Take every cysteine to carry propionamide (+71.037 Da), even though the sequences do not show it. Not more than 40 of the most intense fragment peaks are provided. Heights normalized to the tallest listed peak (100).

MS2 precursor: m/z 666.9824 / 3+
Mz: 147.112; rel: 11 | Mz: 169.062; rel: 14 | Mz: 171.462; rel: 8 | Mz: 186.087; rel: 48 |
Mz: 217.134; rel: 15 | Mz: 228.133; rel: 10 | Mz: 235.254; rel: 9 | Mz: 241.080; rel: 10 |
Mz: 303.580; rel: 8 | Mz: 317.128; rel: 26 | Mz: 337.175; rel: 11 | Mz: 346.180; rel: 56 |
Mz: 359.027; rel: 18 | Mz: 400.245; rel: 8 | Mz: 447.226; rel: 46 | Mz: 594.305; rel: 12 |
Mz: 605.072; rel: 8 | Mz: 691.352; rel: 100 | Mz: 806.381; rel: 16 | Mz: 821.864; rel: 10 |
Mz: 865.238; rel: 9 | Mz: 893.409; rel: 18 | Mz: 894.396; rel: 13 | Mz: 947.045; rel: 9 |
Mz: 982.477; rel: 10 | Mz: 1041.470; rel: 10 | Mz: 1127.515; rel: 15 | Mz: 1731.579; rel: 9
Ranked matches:
1) GQMLGLGNTSFSDPFTGGGR 0.90
Molecular formula: C85H131N25O29S
Calculated monoisotopic mass: 1997.9265 Da
Matched intensity: 69%
Cleavages seen: 9 of 19
Protein: Phospholipase A-2-activating protein (PLAA, A7Z055)
Position in protein: 457-476
Stretches of unproven order: G1-Q2, L4-T9, S10-F11, G17-R20
Peaks accounted for:
* 346.180 = y4
* 447.226 = y5
* 594.305 = y6
* 691.352 = y7
* 806.381 = y8
* 893.409 = y9
* 1127.515 = y11
* 186.087 = b2
* 317.128 = b3
* 337.175 = y7-H2O++
* 169.062 = b2-NH3
* 228.133 = int(GLG)

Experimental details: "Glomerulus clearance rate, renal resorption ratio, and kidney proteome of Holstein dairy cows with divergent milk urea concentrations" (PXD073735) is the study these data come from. The sample comes from Bos taurus. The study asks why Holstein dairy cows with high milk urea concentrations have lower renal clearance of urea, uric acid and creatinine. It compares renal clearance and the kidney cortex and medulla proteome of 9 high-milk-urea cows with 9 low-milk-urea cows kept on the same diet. Conditions of this sample: strain: German Holstein; material: kidney cortex and medulla; medium: total mixed ration, 15% crude protein. Cleavage enzyme: trypsin. Source instrument: Q Exactive HF.